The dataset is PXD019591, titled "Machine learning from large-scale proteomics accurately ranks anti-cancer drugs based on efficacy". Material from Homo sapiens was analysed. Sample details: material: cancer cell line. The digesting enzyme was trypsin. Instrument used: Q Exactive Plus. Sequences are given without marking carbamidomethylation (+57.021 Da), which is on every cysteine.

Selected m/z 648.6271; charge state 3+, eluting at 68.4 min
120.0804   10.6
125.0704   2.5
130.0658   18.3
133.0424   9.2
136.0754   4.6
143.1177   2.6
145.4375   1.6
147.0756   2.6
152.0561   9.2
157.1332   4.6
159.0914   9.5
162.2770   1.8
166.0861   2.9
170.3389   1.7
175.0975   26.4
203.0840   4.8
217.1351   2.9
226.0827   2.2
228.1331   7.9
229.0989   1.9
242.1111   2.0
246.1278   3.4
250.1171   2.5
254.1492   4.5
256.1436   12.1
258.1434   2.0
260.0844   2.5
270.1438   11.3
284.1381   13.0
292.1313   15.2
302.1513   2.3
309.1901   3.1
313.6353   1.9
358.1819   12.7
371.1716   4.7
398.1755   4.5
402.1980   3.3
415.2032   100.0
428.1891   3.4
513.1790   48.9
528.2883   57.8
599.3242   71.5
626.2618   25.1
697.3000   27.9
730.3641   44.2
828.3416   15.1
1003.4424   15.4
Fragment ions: {"513.1790": "y(4)", "626.2618": "y(5)", "313.6353": "y(5)(2+)", "697.3000": "y(6)", "828.3416": "y(7)", "402.1980": "b(4)", "1003.4424": "b(10)", "358.1819": "y(3)-H3PO4", "415.2032": "y(4)-H3PO4", "528.2883": "y(5)-H3PO4", "599.3242": "y(6)-H3PO4", "730.3641": "y(7)-H3PO4", "270.1438": "b(3)-H2O", "147.0756": "a(2)", "203.0840": "int MA", "228.1331": "int LN", "256.1436": "int PW-CO", "258.1434": "int SGL", "284.1381": "int PW", "302.1513": "int GLM", "371.1716": "int SPW", "428.1891": "int PWSG", "159.0914": "imm W"}
Suggested sequence: SSLNSSPWSGLMALGNS[+79.9663]R
Posterior probability: 90%
Modifications: phosphorylation on S17
Monoisotopic mass: 1942.8608 Da
Matched intensity: 78%
Backbone bonds with an ion: 6 of 17
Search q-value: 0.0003
From protein: Dolichyl-diphosphooligosaccharide--protein glycosyltransferase subunit STT3B (STT3B, Q8TCJ2)
Protein's organism: Homo sapiens
Measured neutral mass: 1942.859 Da